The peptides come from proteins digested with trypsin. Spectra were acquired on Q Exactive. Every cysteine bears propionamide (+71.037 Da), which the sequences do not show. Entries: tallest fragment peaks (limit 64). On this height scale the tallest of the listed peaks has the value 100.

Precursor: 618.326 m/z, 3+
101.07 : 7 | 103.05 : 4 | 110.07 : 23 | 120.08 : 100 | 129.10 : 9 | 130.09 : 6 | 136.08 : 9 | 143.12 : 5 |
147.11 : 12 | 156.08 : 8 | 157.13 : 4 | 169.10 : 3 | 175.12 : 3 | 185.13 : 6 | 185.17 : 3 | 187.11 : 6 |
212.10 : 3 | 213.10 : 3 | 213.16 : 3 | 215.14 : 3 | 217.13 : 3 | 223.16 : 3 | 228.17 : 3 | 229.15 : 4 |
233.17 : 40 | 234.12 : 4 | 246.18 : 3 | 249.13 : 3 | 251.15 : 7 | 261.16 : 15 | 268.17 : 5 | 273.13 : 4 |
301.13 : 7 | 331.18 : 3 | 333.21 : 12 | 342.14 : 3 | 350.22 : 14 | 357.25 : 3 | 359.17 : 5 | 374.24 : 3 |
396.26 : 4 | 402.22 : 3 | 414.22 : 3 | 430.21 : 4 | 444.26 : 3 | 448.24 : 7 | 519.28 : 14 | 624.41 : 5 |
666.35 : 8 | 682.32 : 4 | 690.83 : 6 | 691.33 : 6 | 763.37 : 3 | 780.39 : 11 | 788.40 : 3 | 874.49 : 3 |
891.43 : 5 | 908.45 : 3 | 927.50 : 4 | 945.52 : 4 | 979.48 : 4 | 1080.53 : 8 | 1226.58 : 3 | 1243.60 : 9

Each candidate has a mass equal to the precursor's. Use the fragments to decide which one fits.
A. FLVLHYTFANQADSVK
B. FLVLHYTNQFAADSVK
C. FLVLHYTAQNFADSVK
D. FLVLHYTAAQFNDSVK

(C)
A count of matched b and y ions gives 11 for A, 11 for B, 15 for C and 12 for D.

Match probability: 99%
Peaks accounted for:
Q immonium 101.07
H immonium 110.07
F immonium 120.08
y1-H2O 129.10
y1-NH3 130.09
Y immonium 136.08
y1 147.11
internal SV-H2O 169.10
internal LV-CO 185.17
internal SV 187.11
internal LV 213.16
internal LH-CO 223.16
y2-H2O 228.17
y2-NH3 229.15
a2 233.17
y2 246.18
internal LH 251.15
b2 261.16
internal HY-CO 273.13
internal HY 301.13
y3 333.21
internal VLH 350.22
internal LHY 414.22
y4 448.24
y5 519.28
y6 666.35
y12-NH3 2+ 682.32
y12 2+ 690.83
y12 2+ isotope 691.33
y7-NH3 763.37
y7 780.39
y14-NH3 2+ 788.40
b7 874.49
y8-NH3 891.43
y8 908.45
b8-H2O 927.50
b8 945.52
y9 979.48
y10 1080.53
y11-NH3 1226.58
y11 1243.60